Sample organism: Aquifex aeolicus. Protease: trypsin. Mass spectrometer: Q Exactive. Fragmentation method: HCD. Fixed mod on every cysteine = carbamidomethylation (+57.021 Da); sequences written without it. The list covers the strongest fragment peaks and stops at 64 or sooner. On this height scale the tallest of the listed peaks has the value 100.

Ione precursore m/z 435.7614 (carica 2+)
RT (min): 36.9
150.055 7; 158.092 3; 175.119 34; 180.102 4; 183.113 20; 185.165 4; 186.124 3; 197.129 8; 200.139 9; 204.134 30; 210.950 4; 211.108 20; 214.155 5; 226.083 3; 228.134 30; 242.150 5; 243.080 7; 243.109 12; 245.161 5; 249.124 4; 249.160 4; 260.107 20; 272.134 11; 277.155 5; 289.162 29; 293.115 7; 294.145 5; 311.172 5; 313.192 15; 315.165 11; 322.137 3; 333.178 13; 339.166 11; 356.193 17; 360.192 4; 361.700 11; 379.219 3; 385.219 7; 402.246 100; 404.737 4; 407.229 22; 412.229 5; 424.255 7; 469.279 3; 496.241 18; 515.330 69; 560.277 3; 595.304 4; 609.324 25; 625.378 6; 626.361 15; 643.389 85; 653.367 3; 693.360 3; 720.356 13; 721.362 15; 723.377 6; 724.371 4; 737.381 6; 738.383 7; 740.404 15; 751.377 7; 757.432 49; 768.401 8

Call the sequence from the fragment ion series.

The precursor sits at m/z 435.7614 with charge 2+, so the neutral mass is 869.508 Da.

Take water plus a proton (19.018) as the start and read the y series from the C-terminus:
y1 175.119: +156.101 = R
y2 289.162: +114.043 = N
y3 402.246: +113.084 = L/I
y4 515.330: +113.084 = L/I
y5 643.389: +128.059 = Q
y6 757.432: +114.043 = N
From the last y ion up to MH+: 113.08 = L/I

b series, N-terminal end first, starting from the mass of a proton (1.007):
b2 228.134: +227.127 = a gap (could be A + R, or L/I + N, or Q + V, in either order)
b3 356.193: +128.059 = Q
b4 469.279: +113.086 = L/I
Last b ion to MH+ minus water: 383.23 = residues not identified by this step

The peptide LNQIINR is the match, with a theoretical mass of 869.508 Da. The steps do not tell L from I, so the letters chosen there are not shown by the ladders.

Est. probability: 99%
Assigned peaks: [(175.119, "y1"), (289.162, "y2"), (402.246, "y3"), (515.330, "y4"), (643.389, "y5"), (757.432, "y6"), (379.219, "y6++"), (228.134, "b2"), (356.193, "b3"), (469.279, "b4"), (158.092, "y1-NH3"), (272.134, "y2-NH3"), (385.219, "y3-NH3"), (626.361, "y5-NH3"), (740.404, "y6-NH3"), (211.108, "b2-NH3"), (339.166, "b3-NH3"), (200.139, "a2"), (214.155, "QI-CO internal"), (242.150, "QI internal"), (243.109, "NQ internal")]
Likely also present: MQIYEGK, charge 2, m/z 434.72; its peaks: y2 204.134, b2 260.107, y3 333.178, y4 496.241, y5 609.324, y6 737.381